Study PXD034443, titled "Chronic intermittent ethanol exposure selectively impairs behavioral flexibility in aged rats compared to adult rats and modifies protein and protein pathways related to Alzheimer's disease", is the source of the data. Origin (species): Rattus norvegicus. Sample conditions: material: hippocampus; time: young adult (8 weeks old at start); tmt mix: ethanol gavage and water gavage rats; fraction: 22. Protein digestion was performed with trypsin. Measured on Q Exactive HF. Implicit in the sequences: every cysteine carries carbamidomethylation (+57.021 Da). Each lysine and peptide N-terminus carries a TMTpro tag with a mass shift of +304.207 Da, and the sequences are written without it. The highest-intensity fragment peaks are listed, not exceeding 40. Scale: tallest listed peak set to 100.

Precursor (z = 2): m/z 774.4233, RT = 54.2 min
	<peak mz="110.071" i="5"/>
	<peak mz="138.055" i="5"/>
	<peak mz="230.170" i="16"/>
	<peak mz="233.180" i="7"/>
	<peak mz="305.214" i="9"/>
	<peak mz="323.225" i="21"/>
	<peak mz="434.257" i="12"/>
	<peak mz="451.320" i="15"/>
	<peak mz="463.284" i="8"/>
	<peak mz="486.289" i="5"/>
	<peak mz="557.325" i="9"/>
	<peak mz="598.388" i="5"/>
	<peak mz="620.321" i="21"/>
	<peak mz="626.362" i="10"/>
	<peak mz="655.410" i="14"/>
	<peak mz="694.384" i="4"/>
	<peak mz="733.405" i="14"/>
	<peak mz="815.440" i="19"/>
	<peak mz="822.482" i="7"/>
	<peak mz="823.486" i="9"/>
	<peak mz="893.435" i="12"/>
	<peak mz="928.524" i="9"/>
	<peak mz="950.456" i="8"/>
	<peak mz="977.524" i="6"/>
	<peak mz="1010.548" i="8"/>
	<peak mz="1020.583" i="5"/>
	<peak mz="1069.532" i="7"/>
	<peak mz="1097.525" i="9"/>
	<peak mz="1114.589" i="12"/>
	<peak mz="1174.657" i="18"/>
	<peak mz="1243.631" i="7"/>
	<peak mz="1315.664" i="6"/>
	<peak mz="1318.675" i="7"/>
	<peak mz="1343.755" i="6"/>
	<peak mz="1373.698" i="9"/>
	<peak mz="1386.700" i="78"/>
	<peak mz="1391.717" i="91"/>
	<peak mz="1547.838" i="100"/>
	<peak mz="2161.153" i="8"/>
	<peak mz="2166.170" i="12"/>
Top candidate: EGEICGFK - almost certain
Precursor error: +0.6 ppm; Matched intensity: 43%; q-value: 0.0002; From protein: Calsyntenin-1 (Clstn1, A6IUB8); Location: 81-88; Taxon: Rattus norvegicus; Order taken from the database: G2-E3
Ion assignments: 451.32 [y1] | 598.39 [y2] | 655.41 [y3] | 815.44 [y4] | 928.52 [y5] | 1114.59 [y7] | 434.26 [b1] | 620.32 [b3] | 733.41 [b4] | 893.44 [b5] | 950.46 [b6] | 1097.53 [b7] | 463.28 [a2] | 1069.53 [a7] | 1547.84 [prec] | 305.21 [cleaved tag]